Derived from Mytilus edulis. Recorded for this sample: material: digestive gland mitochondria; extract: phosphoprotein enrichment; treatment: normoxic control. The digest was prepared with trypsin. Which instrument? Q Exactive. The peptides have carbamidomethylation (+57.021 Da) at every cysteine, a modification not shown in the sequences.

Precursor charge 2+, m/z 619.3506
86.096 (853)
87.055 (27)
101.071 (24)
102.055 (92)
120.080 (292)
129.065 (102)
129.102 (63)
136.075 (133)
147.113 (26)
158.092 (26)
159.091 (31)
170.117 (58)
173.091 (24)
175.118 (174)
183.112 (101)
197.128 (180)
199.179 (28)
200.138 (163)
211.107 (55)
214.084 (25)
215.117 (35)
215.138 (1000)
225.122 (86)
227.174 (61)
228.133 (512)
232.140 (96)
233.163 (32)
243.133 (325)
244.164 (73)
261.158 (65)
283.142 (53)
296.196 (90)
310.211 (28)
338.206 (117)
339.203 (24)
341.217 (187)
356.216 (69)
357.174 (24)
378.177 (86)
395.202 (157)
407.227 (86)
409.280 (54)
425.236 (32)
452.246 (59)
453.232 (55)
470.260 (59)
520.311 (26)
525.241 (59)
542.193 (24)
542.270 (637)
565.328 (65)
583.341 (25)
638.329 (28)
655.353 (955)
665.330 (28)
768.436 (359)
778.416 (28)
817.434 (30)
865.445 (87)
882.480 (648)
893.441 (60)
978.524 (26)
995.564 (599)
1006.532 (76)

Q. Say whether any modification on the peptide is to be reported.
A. No, none to report.

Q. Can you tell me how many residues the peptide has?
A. Its length is 10 residues.

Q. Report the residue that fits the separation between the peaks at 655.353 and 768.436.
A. Gap: 113.083 | Match: leucine or isoleucine (L/I) | Residue mass: 113.084

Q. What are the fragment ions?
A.
* 175.118 = y1 +R
* 232.140 = y2 +G
* 395.202 = y3 +Y
* 542.270 = y4 +F
* 655.353 = y5 +I
* 768.436 = y6 +I
* 882.480 = y7 +N
* 995.564 = y8 +L
* 243.133 = b2 +EL
* 356.216 = b3 +L
* 470.260 = b4 +N
* 583.341 = b5 +I
* 158.092 = y1-17
* 378.177 = y3-17
* 525.241 = y4-17
* 638.329 = y5-17
* 865.445 = y7-17
* 225.122 = b2-18
* 338.206 = b3-18
* 452.246 = b4-18
* 453.232 = b4-17
* 565.328 = b5-18
* 102.055 = a1
* 215.138 = a2
* 199.179 = internal LL-28
* 200.138 = internal LN-28
* 227.174 = internal LL
* 228.133 = internal LN
* 233.163 = internal IF-28
* 261.158 = internal IF
* 341.217 = internal LLN
* 86.096 = Imm-L/I
* 87.055 = Imm-N
* 120.080 = Imm-F
* 136.075 = Imm-Y

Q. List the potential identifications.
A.
#1 ELLNIIFYGR, probability 99%